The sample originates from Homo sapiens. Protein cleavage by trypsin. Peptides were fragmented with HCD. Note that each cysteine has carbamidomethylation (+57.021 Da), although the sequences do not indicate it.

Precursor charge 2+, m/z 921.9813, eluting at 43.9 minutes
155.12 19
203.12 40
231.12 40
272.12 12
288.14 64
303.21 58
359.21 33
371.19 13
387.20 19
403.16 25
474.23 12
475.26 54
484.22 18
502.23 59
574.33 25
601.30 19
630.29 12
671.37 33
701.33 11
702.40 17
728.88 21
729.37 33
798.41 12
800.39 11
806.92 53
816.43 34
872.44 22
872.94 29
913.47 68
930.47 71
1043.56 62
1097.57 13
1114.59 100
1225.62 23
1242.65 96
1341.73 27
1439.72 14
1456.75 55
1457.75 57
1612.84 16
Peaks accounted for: 303.21 y2 +RK; 475.26 y4 +GD; 574.33 y5 +V; 702.40 y6 +Q; 816.43 y7 +N; 930.47 y8 +N; 1043.56 y9 +L; 1114.59 y10 +A; 1242.65 y11 +Q; 1341.73 y12 +V; 671.37 y12(2+); 1456.75 y13 +D; 728.88 y13(2+); 1612.84 y15 +GV; 806.92 y15(2+); 872.44 y16(2+) +M; 231.12 b2 +VM; 288.14 b3 +G; 387.20 b4 +V; 502.23 b5 +D; 601.30 b6 +V; 729.37 b7 +Q; 800.39 b8 +A; 798.41 y7-H2O; 1097.57 y10-NH3; 1225.62 y11-NH3; 1439.72 y13-NH3; 484.22 b5-H2O; 203.12 a2; 359.21 a4; 474.23 a5; 272.12 internal-GVD; 371.19 internal-GVDV; 403.16 internal-MGVD; 872.94 y16(2+) 13C; 1457.75 y13 13C
Likeliest peptide: VMGVDVQALNNQVGDRK - firm
PTMs: none; Chemical formula: C76H131N25O26S; Bonds covered: 14 of 16; Order taken from the database: G14-D15, R16-K17